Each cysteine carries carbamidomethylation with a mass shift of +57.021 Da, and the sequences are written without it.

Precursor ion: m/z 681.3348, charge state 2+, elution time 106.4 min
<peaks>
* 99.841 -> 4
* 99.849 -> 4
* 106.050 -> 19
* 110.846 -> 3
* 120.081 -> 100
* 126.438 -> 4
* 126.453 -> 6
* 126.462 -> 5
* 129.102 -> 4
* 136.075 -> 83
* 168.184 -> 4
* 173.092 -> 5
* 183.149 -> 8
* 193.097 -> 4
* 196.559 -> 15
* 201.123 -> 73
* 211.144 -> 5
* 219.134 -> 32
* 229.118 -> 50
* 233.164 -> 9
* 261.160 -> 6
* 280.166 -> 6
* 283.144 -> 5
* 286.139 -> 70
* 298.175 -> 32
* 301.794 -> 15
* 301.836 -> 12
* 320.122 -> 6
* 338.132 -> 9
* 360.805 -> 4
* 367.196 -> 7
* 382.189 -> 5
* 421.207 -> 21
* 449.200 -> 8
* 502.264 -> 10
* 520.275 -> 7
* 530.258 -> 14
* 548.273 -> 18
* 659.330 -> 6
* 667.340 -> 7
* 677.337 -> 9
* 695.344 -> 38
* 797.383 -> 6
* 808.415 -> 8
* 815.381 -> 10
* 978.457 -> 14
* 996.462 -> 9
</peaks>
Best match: DLGYPLSSYFIS [almost certain, 99%]
Mods: none
Precursor mass error: -0.0 ppm
Explained intensity: 74%
Backbone bonds with an ion: 7 of 11
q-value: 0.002
Protein's organism: Sordaria macrospora
Order taken from the database: D1-L2, P5-L6, S7-Y9
Annotation: 106.050 -> y1, 120.081 -> immonium F, 136.075 -> immonium Y, 183.149 -> internal PL-CO, 201.123 -> a2, 211.144 -> internal PL, 219.134 -> y2, 229.118 -> b2, 233.164 -> internal FI-CO, 261.160 -> internal FI, 280.166 -> internal PLS-H2O, 286.139 -> b3, 298.175 -> internal PLS, 320.122 -> internal SSY-H2O, 338.132 -> internal SSY, 421.207 -> a4, 449.200 -> b4, 548.273 -> internal PLSSY, 659.330 -> b6, 815.381 -> b8-H2O, 978.457 -> b9-H2O, 996.462 -> b9

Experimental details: The biological material was derived from Sordaria macrospora. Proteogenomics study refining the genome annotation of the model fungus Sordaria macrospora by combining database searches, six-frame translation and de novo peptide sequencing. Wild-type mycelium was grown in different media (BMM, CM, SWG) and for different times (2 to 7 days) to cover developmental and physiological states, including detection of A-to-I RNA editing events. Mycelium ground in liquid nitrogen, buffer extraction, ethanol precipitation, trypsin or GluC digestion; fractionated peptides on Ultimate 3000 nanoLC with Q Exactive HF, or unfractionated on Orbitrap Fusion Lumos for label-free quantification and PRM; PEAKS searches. The sample: strain: R19027 (wild type); genotype: wild type; genome: PRJNA391581; material: mycelium; time: 7 days; medium: BMM liquid medium; method: trypsin digestion, pH 8. Proteins were digested with trypsin.